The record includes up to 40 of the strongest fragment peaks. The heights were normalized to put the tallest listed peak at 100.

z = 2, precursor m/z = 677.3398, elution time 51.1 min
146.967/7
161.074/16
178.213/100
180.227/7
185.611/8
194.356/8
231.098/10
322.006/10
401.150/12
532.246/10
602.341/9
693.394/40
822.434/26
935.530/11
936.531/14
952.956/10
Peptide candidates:
- GMTELEPSKFSK (prob. 90%)
Elemental formula: C59H96N14O20S
Theoretical neutral mass: 1352.6646 Da
Explained intensity: 38%
Species: Homo sapiens
Ions assigned:
146.967/7 (unassigned)
161.074/16 (a2)
178.213/100 (unassigned)
180.227/7 (unassigned)
185.611/8 (unassigned)
194.356/8 (unassigned)
231.098/10 (unassigned)
322.006/10 (unassigned)
401.150/12 (b4-H2O)
532.246/10 (b5)
602.341/9 (unassigned)
693.394/40 (y6)
822.434/26 (y7)
935.530/11 (y8)
936.531/14 (unassigned)
952.956/10 (unassigned)

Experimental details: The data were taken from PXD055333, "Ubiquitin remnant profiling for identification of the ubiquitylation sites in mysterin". Sample species: Homo sapiens. Recorded for this sample: strain: HEK293T; material: cells; genotype: mysterin RING finger and RZ finger mutant (H4014N/H4509A) overexpression; extract: K-ε-GG ubiquitin remnant peptide enrichment. The protein sample was treated with trypsin for digestion. Note that the data were acquired on Orbitrap Fusion Lumos with HCD fragmentation.